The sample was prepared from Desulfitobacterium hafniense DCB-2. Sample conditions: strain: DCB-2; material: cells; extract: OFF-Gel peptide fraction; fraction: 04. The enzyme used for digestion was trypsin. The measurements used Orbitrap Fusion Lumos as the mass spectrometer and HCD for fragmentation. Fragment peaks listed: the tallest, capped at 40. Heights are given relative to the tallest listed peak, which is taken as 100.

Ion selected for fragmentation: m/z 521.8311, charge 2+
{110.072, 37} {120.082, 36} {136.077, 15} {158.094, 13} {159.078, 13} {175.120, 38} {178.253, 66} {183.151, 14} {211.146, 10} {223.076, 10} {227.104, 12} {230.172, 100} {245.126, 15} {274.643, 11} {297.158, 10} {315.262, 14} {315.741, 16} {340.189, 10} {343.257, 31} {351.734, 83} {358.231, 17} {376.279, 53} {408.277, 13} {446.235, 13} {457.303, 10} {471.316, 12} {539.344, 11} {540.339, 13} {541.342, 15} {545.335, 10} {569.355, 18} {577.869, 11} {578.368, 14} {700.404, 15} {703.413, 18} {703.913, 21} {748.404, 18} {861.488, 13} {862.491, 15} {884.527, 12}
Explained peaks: [(158.09, "y1-NH3"), (175.12, "y1"), (230.17, "whole tag"), (245.13, "y2-NH3"), (315.26, "a1"), (343.26, "b1"), (569.36, "b3"), (700.40, "y6")]
Suggested sequence: (tmt)-LPEVISR [more likely than not]